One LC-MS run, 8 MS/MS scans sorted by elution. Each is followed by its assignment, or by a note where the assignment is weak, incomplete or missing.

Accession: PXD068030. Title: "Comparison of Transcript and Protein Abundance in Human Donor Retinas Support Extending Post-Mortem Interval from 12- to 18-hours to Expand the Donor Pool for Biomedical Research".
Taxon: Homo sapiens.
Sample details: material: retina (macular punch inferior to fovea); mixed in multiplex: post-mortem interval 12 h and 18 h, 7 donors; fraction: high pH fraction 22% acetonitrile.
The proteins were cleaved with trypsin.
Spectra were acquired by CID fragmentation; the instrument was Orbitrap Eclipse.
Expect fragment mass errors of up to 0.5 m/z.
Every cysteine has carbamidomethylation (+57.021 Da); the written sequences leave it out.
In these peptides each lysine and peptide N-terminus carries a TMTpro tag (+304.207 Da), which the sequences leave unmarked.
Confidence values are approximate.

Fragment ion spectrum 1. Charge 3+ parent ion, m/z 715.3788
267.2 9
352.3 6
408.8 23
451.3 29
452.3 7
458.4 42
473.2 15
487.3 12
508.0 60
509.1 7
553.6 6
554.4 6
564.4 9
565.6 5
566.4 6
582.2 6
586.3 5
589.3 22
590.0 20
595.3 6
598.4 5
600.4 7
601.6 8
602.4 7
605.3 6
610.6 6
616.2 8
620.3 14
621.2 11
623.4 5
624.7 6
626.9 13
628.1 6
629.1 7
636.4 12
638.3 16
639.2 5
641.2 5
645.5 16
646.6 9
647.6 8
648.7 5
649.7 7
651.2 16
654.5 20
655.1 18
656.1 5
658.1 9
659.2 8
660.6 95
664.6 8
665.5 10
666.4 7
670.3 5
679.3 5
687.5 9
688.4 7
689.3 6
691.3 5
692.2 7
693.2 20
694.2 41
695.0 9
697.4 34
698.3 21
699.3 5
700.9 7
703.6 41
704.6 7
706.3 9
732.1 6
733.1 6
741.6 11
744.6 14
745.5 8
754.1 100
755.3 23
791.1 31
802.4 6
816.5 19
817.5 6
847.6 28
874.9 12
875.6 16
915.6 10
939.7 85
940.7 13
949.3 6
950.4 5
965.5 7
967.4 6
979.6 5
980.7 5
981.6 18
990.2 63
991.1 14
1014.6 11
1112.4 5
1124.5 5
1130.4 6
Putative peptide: GAQAAIVVYDITNQETF
Assignment confidence: probable, 90%
PTMs: only the fixed ones
Chemical formula: C90[13C]7H151N21[15N]2O31
Precursor mass error: +1.1 ppm
Cleavages seen: 8 of 16
From protein: Ras-related protein Rab-5B (RAB5B, P61020)
Taxon: Homo sapiens
Residues the ladder does not order: G1-I6, D10-T12, N13-Q14
Fragment ions:
mz,ion
267.2,y_2
458.4,b_7²⁺
508.0,b_8²⁺
589.3,b_9²⁺
620.3,y_5-H2O
638.3,y_5
639.2,y_5 isotope
703.6,b_11²⁺ or b_5
754.1,b_12²⁺
816.5,b_6
817.5,b_6 isotope
874.9,b_14²⁺
915.6,b_7
939.7,b_15²⁺
967.4,y_8
990.2,b_16²⁺
1014.6,b_8
1130.4,y_9

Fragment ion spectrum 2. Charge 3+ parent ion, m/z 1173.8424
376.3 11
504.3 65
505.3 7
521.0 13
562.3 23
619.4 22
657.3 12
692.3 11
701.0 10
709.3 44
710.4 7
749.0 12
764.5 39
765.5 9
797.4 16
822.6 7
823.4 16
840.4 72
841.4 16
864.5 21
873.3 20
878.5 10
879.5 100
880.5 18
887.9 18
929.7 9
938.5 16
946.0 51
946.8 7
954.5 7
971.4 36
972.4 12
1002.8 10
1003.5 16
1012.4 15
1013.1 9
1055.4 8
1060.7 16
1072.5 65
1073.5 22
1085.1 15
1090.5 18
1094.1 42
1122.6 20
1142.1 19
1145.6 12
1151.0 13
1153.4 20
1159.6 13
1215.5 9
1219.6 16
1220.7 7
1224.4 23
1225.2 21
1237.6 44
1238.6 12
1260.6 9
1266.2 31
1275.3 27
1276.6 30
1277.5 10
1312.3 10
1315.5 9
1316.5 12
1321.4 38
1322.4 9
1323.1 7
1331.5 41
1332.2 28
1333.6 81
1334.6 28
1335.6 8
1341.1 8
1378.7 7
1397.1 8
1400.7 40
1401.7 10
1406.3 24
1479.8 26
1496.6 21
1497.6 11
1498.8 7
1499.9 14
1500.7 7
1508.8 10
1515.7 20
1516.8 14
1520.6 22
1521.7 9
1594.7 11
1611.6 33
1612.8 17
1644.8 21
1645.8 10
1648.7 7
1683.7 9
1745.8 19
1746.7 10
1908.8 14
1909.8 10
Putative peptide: AQPYDPNFYDETYDYGGFTMMFDDR(cit)R
Assignment confidence: likely, 80%
Not ruled out: AQPYDPNFYDETYDYGGFTMMFDDRR(cit), unlikely, 10%
From protein: Heterogeneous nuclear ribonucleoprotein K (HNRNPK, P61978)
Taxon: Homo sapiens
Fragment ions under the best match:
mz,ion
376.3,b_1
504.3,b_2
505.3,b_2 isotope
562.3,y_4
692.3,y_5-NH3
709.3,y_5
710.4,y_5 isotope
749.0,y_12²⁺
764.5,b_4
765.5,b_4 isotope
797.4,y_13-H2O²⁺
823.4,y_6-NH3
840.4,y_6
841.4,y_6 isotope
879.5,b_5
880.5,b_5 isotope
887.9,y_14²⁺
938.5,y_15²⁺
946.0,b_13-H2O²⁺
954.5,y_7-NH3
971.4,y_7
972.4,y_7 isotope
1002.8,y_16²⁺
1012.4,b_14²⁺
1055.4,y_8-NH3
1060.7,y_17²⁺
1072.5,y_8
1085.1,b_15-H2O²⁺
1090.5,b_7
1094.1,b_15²⁺
1122.6,b_16²⁺
1142.1,y_18²⁺ or b_17-H2O²⁺
1151.0,b_17²⁺
1215.5,y_19²⁺
1219.6,y_9 or b_8-H2O
1224.4,b_18²⁺
1237.6,b_8
1238.6,b_8 isotope
1266.2,b_19-H2O²⁺
1275.3,b_19²⁺
1276.6,y_10
1277.5,y_10 isotope
1316.5,y_11-NH3
1321.4,y_21²⁺
1331.5,b_20-H2O²⁺
1333.6,y_11
1334.6,y_11 isotope
1378.7,y_22²⁺
1397.1,b_21-H2O²⁺
1400.7,b_9
1401.7,b_9 isotope
1406.3,b_21²⁺
1479.8,b_22²⁺
1496.6,y_12
1497.6,y_12 isotope
1508.8,y_24²⁺
1515.7,b_10
1516.8,b_10 isotope
1594.7,b_24²⁺
1611.6,y_13
1612.8,y_13 isotope
1644.8,b_11
1645.8,b_11 isotope
1745.8,b_12
1746.7,b_12 isotope
1908.8,b_13
1909.8,b_13 isotope

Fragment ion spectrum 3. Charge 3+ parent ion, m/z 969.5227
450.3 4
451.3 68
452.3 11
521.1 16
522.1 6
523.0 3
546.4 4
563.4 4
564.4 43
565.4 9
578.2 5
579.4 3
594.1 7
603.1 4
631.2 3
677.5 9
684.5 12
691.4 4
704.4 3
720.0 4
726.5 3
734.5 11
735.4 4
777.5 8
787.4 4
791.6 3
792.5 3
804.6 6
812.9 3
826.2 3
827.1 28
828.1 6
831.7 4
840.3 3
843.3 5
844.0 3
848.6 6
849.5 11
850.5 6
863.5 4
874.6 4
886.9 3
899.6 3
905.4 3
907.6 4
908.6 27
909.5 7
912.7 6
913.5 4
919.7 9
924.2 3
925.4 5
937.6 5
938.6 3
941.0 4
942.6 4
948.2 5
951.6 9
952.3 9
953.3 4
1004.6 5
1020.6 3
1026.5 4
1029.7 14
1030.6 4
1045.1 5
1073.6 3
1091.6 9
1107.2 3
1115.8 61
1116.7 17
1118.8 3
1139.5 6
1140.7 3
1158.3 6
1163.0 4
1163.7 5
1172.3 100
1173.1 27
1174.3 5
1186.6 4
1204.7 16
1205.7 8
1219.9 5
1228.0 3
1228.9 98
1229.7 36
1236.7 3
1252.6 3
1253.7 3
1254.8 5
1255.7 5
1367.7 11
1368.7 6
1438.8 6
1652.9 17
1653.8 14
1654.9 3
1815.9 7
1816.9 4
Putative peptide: IIN(deam)DDQSLYADVYLEDGLIK
Assignment confidence: likely, 80%
Not ruled out: IINDDQ(deam)SLYADVYLEDGLIK, unlikely, 10%
From protein: Dihydropyrimidinase-related protein 1 (CRMP1, Q14194)
Taxon: Homo sapiens
Fragment ions under the best match:
mz,ion
451.3,y_1
452.3,y_1 isotope
564.4,y_2
565.4,y_2 isotope
677.5,y_3
684.5,b_9²⁺
720.0,b_10²⁺
734.5,y_4
735.4,y_4 isotope
777.5,b_11²⁺
827.1,b_12²⁺
849.5,y_5
850.5,y_5 isotope
908.6,y_13²⁺ or b_13²⁺
1004.6,b_6
1029.7,b_15²⁺
1091.6,b_7 or y_7
1115.8,b_17²⁺
1172.3,b_18²⁺
1186.6,b_8-H2O
1204.7,b_8
1205.7,b_8 isotope
1228.9,b_19²⁺
1254.8,y_8
1367.7,b_9
1368.7,b_9 isotope
1438.8,b_10
1652.9,b_12
1653.8,b_12 isotope
1815.9,b_13
1816.9,b_13 isotope

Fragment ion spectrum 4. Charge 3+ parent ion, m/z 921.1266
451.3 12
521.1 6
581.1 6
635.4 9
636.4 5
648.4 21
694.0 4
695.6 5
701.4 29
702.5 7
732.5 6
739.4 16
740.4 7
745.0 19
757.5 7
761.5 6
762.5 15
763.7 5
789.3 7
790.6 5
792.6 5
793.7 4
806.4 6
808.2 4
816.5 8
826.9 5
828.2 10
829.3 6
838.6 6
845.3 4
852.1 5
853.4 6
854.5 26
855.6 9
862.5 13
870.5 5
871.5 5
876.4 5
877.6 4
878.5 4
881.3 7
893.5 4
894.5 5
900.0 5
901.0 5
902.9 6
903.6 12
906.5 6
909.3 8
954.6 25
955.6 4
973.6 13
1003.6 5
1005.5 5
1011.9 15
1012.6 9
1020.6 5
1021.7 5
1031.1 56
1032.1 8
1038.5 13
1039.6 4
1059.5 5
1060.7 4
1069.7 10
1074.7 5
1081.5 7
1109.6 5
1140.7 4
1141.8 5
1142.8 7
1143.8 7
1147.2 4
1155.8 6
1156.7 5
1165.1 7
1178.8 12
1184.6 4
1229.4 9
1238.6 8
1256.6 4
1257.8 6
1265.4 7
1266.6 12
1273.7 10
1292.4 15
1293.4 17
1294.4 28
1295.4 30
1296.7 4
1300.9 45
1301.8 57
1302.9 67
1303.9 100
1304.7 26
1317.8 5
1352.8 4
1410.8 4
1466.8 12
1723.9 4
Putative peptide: unknown

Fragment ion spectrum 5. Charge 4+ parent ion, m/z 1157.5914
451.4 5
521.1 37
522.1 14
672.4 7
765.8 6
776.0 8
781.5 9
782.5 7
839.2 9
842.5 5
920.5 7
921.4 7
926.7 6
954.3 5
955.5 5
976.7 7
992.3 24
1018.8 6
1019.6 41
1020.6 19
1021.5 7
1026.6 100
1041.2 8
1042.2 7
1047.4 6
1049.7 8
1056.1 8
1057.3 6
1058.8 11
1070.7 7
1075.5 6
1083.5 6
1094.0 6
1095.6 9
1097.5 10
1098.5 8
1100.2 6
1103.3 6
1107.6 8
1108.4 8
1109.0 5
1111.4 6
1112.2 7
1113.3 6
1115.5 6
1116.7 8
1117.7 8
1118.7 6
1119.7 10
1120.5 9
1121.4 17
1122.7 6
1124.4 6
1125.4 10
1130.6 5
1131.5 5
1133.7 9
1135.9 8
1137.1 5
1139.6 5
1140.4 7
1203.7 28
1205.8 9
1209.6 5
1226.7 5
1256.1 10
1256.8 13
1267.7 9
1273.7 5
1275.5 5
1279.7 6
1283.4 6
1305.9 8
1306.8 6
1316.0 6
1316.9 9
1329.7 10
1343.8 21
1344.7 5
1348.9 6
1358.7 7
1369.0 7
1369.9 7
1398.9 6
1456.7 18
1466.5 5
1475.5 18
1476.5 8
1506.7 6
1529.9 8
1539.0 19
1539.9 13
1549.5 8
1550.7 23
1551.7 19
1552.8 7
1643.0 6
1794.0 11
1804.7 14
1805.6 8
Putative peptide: EGQTAEVPNLWSVDGEVTVAEQKPGEIAEELASSYER selected as M+1
Assignment confidence: confident, 98%
PTMs: only the fixed ones
Chemical formula: C189[13C]14H319N47[15N]4O71
Cleavages seen: 13 of 36
From protein: Sorting nexin-29 (SNX29, Q8TEQ0)
Taxon: Homo sapiens
Residues the ladder does not order: E1-E6, N9-L10, S12-D14, G15-E16, V19-Q22, P24-E26, I27-A28, E29-R37
Fragment ions:
mz,ion
776.0,y_14²⁺
920.5,b_6
992.3,y_15²⁺
1019.6,b_7
1020.6,b_7 isotope
1058.8,b_17²⁺
1083.5,y_9
1095.6,y_27³⁺
1116.7,b_8
1203.7,y_30³⁺
1205.8,y_19²⁺
1256.1,y_20²⁺
1267.7,y_11
1305.9,y_21²⁺
1343.8,b_10
1344.7,b_10 isotope
1398.9,y_23²⁺
1529.9,b_11
1539.0,b_23²⁺
1549.5,y_26²⁺
1550.7,y_14
1551.7,y_14 isotope
1804.7,y_30²⁺

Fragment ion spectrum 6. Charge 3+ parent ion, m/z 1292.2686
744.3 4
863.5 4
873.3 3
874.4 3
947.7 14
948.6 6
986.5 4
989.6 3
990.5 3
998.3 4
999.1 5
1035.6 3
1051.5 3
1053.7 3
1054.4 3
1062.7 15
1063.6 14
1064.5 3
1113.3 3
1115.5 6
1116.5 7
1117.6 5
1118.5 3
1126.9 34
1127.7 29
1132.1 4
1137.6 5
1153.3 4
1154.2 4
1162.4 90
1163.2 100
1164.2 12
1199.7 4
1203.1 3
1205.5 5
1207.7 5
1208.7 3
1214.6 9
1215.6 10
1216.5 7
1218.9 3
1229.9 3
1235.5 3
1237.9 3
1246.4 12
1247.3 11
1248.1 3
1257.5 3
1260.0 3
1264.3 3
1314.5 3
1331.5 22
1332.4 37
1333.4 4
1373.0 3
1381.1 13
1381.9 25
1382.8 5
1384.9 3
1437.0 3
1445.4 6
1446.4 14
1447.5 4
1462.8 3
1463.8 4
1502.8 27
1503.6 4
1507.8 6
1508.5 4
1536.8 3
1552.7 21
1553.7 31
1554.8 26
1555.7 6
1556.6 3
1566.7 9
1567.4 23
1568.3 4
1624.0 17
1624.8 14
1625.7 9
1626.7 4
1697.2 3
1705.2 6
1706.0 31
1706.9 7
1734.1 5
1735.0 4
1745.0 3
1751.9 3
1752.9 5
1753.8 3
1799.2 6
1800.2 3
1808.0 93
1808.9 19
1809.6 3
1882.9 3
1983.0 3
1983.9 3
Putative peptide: GSDWLGDQDAIHYMTEQAPAAVVELENYGM(ox)PF
Assignment confidence: likely, 70%
Not ruled out: GSDWLGDQDAIHYMTEQAPAAVVELENYGMP(ox)F, unlikely, 25%
From protein: Succinate dehydrogenase [ubiquinone] flavoprotein subunit, mitochondrial (SDHA, P31040)
Taxon: Homo sapiens
Fragment ions under the best match:
mz,ion
744.3,y_6
863.5,b_5
873.3,y_7
947.7,b_14²⁺
986.5,y_8
1035.6,b_7
1062.7,b_16²⁺
1115.5,y_9
1126.9,b_17²⁺
1162.4,b_18²⁺
1214.6,y_10
1246.4,b_20²⁺
1331.5,b_22²⁺ or b_10-H2O
1381.1,b_23²⁺
1462.8,b_11
1552.7,y_14
1566.7,b_26²⁺
1751.9,y_16

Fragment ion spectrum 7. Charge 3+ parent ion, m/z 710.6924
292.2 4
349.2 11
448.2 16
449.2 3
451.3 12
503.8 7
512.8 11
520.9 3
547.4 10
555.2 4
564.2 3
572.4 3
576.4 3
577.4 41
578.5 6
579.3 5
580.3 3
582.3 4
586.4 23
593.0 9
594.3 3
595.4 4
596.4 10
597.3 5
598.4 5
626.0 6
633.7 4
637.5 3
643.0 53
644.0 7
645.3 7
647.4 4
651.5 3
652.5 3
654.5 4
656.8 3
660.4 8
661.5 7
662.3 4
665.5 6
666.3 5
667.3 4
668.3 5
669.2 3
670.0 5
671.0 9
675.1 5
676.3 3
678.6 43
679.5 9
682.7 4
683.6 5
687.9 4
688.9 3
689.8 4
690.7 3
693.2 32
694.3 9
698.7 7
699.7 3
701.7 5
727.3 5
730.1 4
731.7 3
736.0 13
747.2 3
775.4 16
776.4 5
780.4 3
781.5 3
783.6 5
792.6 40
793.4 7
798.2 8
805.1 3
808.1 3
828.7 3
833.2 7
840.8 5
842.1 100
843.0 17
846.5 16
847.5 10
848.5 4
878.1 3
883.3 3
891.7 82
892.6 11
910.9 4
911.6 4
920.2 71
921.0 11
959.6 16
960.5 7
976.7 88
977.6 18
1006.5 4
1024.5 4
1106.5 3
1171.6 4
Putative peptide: SGETEDTFIADLVVGLC
Assignment confidence: probable, 90%
PTMs: only the fixed ones
Chemical formula: C86[13C]7H149N19[15N]2O33S
Precursor mass error: +1.4 ppm
Cleavages seen: 10 of 16
Residues the ladder does not order: S1-T7
Fragment ions:
mz,ion
292.2,y_2
349.2,y_3
448.2,y_4
512.8,b_7²⁺
547.4,y_5
577.4,b_8-H2O²⁺
586.4,b_8²⁺
643.0,b_9²⁺
660.4,y_6
678.6,b_10²⁺
736.0,b_11²⁺
775.4,y_7
776.4,y_7 isotope
792.6,b_12²⁺
842.1,b_13²⁺
846.5,y_8
847.5,y_8 isotope
891.7,b_14²⁺
920.2,b_15²⁺
959.6,y_9
960.5,y_9 isotope
976.7,b_16²⁺
1006.5,b_7-H2O
1024.5,b_7
1106.5,y_10
1171.6,b_8

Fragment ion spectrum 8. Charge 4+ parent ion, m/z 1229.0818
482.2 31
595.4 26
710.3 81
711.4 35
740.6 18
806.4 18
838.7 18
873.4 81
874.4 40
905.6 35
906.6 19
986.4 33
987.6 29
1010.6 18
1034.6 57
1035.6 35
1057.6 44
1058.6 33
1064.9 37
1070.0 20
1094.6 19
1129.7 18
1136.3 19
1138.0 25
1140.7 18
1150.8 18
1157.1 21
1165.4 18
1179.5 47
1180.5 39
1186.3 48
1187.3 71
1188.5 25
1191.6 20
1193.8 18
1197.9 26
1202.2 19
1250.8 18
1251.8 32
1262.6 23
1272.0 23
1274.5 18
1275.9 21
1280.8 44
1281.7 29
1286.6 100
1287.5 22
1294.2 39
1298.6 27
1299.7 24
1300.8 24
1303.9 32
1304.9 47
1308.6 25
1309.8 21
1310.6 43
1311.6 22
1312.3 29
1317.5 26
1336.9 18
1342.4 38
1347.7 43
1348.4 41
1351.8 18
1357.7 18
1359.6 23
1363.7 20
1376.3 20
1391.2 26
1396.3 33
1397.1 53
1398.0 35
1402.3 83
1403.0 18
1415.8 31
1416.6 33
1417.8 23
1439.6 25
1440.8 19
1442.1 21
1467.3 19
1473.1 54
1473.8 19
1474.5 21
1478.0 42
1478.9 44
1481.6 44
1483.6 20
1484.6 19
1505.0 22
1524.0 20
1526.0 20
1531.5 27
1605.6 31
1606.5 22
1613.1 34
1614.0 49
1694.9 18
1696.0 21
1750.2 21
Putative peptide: VSDTVVEPYN(deam)ATLSIHQLVEN(deam)TDETYCIDNEALYDICFR
Assignment confidence: unlikely, 35%
Not ruled out: VSDTVVEPYNATLSIHQLVEN(deam)TDETYCIDN(deam)EALYDICFR, unlikely, 20%; VSDTVVEPYN(deam)ATLSIHQ(deam)LVENTDETYCIDNEALYDICFR, unlikely, 20%; VSDTVVEPYNATLSIHQ(deam)LVEN(deam)TDETYCIDNEALYDICFR, unlikely, 10%
From protein: Tubulin beta-3 chain (TUBB3, Q13509)
Taxon: Homo sapiens
Fragment ions under the best match:
mz,ion
482.2,y_3
595.4,y_4
710.3,y_5
711.4,y_5 isotope
806.4,b_5
873.4,y_6
874.4,y_6 isotope
905.6,b_6
906.6,b_6 isotope
986.4,y_7
1034.6,b_7
1035.6,b_7 isotope
1057.6,y_8
1058.6,y_8 isotope
1262.6,y_20-H2O²⁺
1294.2,y_32³⁺
1308.6,b_21²⁺
1415.8,y_11
1416.6,b_23²⁺
1481.6,b_24²⁺
1613.1,b_26²⁺
1694.9,b_13
1696.0,b_13 isotope
1750.2,b_28²⁺